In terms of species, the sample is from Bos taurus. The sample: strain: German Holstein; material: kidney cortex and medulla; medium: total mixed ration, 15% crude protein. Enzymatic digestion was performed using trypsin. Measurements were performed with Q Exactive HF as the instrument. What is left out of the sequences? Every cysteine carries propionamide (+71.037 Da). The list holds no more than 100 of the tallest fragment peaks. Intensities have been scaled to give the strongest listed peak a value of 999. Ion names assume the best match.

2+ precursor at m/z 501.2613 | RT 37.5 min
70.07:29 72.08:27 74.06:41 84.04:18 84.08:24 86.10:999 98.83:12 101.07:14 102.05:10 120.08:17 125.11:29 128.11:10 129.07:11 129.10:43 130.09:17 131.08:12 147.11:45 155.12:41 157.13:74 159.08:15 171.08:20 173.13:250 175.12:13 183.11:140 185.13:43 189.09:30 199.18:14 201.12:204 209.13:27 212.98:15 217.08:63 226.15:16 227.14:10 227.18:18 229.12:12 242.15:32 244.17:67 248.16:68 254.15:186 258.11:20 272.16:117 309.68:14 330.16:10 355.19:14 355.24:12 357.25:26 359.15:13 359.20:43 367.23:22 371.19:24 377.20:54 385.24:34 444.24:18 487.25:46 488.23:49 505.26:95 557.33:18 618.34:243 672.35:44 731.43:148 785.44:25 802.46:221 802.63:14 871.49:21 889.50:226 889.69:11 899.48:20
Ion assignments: 147.11 is y1, 244.17 is y2, 444.24 is y4, 557.33 is y5, 672.35 is y6, 785.44 is y7, 217.08 is b2, 330.16 is b3, 129.10 is y1-H2O, 130.09 is y1-NH3, 226.15 is y2-H2O, 227.14 is y2-NH3, 355.19 is y3-H2O, 74.06 is a1, 189.09 is a2, 70.07 is immonium P, 84.04 is immonium E-H2O, 84.08 is immonium K-NH3, 86.10 is immonium L/I, 102.05 is immonium E
Leading candidate: TDIDIAEPK - confident
PTMs: none | Elemental formula: C43H72N10O17 | Precursor error: +0.4 ppm | Share of listed intensity explained: 36% | Backbone bonds with an ion: 6 of 8 | From protein: AHNAK nucleoprotein (AHNAK, A0A3Q1NE82) | Location: 906-914 | Stretches of unproven order: T1-D2, A6-E7